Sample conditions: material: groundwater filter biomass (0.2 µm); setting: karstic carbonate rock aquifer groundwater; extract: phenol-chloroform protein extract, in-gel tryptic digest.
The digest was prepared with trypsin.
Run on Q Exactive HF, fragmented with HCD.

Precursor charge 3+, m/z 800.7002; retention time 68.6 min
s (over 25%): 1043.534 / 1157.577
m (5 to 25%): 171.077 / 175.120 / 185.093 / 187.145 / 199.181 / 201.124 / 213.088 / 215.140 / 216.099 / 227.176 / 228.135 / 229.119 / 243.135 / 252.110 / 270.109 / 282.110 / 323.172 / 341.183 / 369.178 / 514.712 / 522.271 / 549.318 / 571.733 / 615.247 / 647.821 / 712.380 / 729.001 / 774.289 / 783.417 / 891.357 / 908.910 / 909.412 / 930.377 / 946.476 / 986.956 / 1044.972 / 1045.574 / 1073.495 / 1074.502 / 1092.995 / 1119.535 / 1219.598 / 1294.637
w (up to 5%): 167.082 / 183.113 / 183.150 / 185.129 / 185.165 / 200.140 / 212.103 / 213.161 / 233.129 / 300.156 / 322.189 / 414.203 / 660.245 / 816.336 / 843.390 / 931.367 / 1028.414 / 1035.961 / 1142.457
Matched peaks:
m/z 175.120: y1 +R
m/z 322.189: y2 +F
m/z 549.318: y4 +NL
m/z 712.380: y5 +Y
m/z 783.417: y6 +A
m/z 946.476: y7 +Y
m/z 1043.534: y8 +P
m/z 522.271: y8++
m/z 1157.577: y9 +N
m/z 1294.637: y10 +H
m/z 647.821: y10++
m/z 843.390: y13++ +DEF
m/z 908.910: y14++ +M
m/z 986.956: y16++ +GV
m/z 1092.995: y18++ +PD
m/z 729.001: y18+++
m/z 216.099: b3 +AGS
m/z 1035.961: y17-NH3++
m/z 167.082: internal-SP-H2O
m/z 185.093: internal-SP
m/z 200.140: internal-NL-CO
m/z 212.103: internal-NP
m/z 213.088: internal-PD
m/z 228.135: internal-NL
m/z 252.110: internal-HN
m/z 270.109: internal-PDG
m/z 369.178: internal-PDGV
m/z 615.247: internal-PDGVMD
m/z 909.412: y14++ isotope
Interpretation: AGSPDGVMDEFHNPYAYNLFR (prob. 99%)
PTMs: none | Formula: C108H150N28O33S | Monoisotopic mass: 2399.0641 Da | Error: +6.1 ppm | Share of listed intensity explained: 62% | Bonds covered: 13 of 20 | Observed mass: 2399.079 Da